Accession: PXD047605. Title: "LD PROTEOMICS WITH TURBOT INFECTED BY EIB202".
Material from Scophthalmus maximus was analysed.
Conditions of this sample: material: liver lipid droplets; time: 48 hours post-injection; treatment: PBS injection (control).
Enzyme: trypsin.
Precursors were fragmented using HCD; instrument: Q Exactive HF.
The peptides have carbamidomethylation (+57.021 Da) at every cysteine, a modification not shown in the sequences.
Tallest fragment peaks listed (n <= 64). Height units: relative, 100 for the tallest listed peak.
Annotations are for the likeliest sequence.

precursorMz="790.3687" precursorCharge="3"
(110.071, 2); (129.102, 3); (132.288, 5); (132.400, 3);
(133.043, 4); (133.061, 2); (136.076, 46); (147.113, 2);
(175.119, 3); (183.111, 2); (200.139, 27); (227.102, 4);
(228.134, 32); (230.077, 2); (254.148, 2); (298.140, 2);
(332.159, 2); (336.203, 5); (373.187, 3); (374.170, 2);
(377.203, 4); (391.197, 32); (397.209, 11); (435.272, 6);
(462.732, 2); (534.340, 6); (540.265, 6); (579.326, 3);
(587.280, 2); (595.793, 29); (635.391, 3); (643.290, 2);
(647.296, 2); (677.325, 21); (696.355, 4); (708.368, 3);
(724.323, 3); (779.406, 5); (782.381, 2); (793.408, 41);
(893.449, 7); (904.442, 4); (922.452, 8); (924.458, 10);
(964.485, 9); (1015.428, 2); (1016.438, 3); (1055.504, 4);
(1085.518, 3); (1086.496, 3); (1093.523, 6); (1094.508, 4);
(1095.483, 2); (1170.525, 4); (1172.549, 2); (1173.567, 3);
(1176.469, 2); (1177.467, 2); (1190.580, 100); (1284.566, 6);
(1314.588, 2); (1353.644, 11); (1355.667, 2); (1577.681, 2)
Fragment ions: 147.113 [y1+ +K]; 377.203 [y3+ +TE]; 540.265 [y4+ +Y]; 696.355 [y6+ +GV]; 793.408 [y7+ +P]; 397.209 [y7++]; 922.452 [y8+ +E]; 1085.518 [y9+ +Y]; 1314.588 [y11+ +DN]; 336.203 [b3+ +VVH]; 435.272 [b4+ +V]; 534.340 [b5+ +V]; 635.391 [b6+ +T]; 924.458 [b8+ +CE]; 462.732 [b8++]; 1055.504 [b9+ +M]; 1170.525 [b10+ +D]; 1284.566 [b11+ +N]; 724.323 [b12++ +Y]; 129.102 [y1-H2O+]; 904.442 [y8-H2O+]; 254.148 [internal PGV]; 110.071 [H immonium]; 133.043 [C(cam) immonium]; 136.076 [Y immonium]
Suggested sequence: VVHVVTCEMDNYEPGVYTEK, 0.99
Modifications: only the fixed ones | Chemical formula: C103H157N25O35S2 | Intensity explained: 35% | Cleavages seen: 14 of 19 | Precursor neutral mass: 2368.084 Da | Order not shown by the fragments: V1-H3, C7-E8, G15-V16, T18-E19
Looks chimeric with: NLYPEANAEYLQR [z=2] - 175.119 [y1+]; 228.134 [b2+]; 391.197 [b3+]; 579.326 [y4+]; 708.368 [y5+]; 779.406 [y6+]; 893.449 [y7+]; 964.485 [y8+]; 1093.523 [y9+]; 1190.580 [y10+]; 1353.644 [y11+]